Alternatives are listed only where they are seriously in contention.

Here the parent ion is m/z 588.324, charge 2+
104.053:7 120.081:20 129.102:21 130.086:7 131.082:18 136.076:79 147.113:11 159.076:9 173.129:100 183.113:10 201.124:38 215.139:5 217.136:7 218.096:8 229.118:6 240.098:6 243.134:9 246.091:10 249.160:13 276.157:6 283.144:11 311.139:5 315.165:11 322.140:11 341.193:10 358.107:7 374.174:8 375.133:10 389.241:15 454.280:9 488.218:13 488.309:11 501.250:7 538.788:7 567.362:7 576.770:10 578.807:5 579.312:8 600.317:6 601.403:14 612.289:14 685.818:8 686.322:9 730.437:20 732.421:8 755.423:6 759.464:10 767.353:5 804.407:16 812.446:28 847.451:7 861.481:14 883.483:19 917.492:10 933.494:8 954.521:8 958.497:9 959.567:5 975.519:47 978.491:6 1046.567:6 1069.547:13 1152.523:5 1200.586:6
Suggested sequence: SINMEIVIEK (confidence 0.99)
Modified residues: none
Molecular formula: C51H90N12O17S
Calculated monoisotopic mass: 1174.6268 Da
Cleavages seen: 8 of 9
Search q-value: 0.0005
Protein match: DNA-directed RNA polymerase subunit alpha (rpoA, F0RF18)
Residues: 139-148
Termini: one end was not made by the enzyme
Residues whose order the peaks leave open: S1-I2
Ion assignments:
104.05: imm. M
129.10: y1-H2O
130.09: y1-NH3
147.11: y1
173.13: a2
183.11: b2-H2O
201.12: b2
276.16: y2
315.17: b3
374.17: int MEI
375.13: int NME
389.24: y3
488.22: int INME
488.31: y4
579.31: p-H2O²⁺
601.40: y5
730.44: y6
861.48: y7
958.50: y8-NH3
975.52: y8

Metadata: Species in the dataset: Cellulophaga lytica and Pseudosulfitobacter pseudonitzschiae. Cells harvested from RMAR agar plates, lysed in SDS/DTT buffer by sonication, digested using protein aggregation capture on microparticles; nano-LC (nLC1000) Orbitrap Exploris 480 data-dependent MS/MS, label-free quantification with MaxQuant. Sample details: material: cells from agar colonies; medium: RMAR agar (1.2% agar). Proteins were digested with trypsin. The measurements used Orbitrap Exploris 480 as the mass spectrometer and HCD for fragmentation.